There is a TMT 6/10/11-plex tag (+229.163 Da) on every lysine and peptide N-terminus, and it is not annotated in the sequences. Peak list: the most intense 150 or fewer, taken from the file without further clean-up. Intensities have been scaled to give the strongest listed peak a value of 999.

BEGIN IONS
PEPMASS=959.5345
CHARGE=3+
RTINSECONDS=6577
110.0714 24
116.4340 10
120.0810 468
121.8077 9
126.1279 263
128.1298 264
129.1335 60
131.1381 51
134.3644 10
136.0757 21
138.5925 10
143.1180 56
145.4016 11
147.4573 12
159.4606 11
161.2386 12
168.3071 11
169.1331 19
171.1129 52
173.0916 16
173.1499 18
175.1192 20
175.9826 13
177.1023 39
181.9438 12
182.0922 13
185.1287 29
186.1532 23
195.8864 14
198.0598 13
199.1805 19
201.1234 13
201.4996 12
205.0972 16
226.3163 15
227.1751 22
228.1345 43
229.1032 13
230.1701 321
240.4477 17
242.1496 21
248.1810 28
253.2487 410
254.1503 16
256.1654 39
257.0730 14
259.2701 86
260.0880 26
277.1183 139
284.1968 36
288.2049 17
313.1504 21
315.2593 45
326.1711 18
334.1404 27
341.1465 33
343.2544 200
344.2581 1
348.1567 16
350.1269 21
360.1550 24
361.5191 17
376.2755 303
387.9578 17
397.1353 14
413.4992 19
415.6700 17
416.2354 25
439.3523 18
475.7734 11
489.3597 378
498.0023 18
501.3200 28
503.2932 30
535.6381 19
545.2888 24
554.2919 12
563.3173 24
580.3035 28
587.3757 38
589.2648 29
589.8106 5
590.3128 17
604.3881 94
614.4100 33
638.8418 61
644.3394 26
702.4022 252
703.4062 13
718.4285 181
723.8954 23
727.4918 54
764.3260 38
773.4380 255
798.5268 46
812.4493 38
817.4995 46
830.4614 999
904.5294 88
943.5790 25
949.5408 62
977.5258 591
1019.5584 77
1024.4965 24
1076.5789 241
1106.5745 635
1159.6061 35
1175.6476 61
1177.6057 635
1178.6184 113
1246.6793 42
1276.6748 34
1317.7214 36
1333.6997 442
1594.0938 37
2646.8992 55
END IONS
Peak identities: 120.0810 = F immonium | 126.1279 = reporter ion | 128.1298 = reporter ion | 129.1335 = reporter ion | 131.1381 = reporter ion | 143.1180 = int(AV-CO) | 171.1129 = int(AV) | 177.1023 = int(GF-CO) | 185.1287 = int(IA) | 199.1805 = int(II-CO) | 205.0972 = int(GF) | 227.1751 = int(II) | 228.1345 = int(AVG) | 230.1701 = tag ion | 242.1496 = int(AAV) | 256.1654 = int(IAA) | 260.0880 = int(GDS) | 277.1183 = int(FE) | 284.1968 = int(GII) | 315.2593 = a1 | 334.1404 = int(FDA) | 343.2544 = b1 | 344.2581 = b1 iso1 | 348.1567 = int(FEA) | 360.1550 = int(PFD) | 376.2755 = y1 | 489.3597 = y2 | 587.3757 = b3 | 604.3881 = y3 | 702.4022 = b4 | 703.4062 = b4 iso1 | 718.4285 = y4 | 773.4380 = b5 | 812.4493 = b6-H2O | 817.4995 = y5 | 830.4614 = b6 | 904.5294 = y6 | 949.5408 = a7 | 977.5258 = b7 | 1019.5584 = y7 | 1076.5789 = y8 | 1106.5745 = b8 | 1159.6061 = b9-H2O | 1175.6476 = y9 | 1177.6057 = b9 | 1178.6184 = b9 iso1 | 1246.6793 = y10 | 1276.6748 = b10 | 1317.7214 = y11 | 1333.6997 = b11
Likeliest peptide: LPFDAGFEAVGIIAAVGDSVNDLK
Match probability: 0.99
Other candidates: none
Modifications: only the fixed ones | Elemental formula: C126[13C]8H212N28[15N]2O39 | Share of listed intensity explained: 81% | Taxon: Pisum sativum | Observed mass: 2875.582 Da

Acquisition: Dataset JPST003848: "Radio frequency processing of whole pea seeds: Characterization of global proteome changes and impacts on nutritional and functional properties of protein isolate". The sample is from Lathyrus oleraceus subsp. oleraceus. Protein cleavage by trypsin. The mass spectrometer used for acquisition was Q Exactive.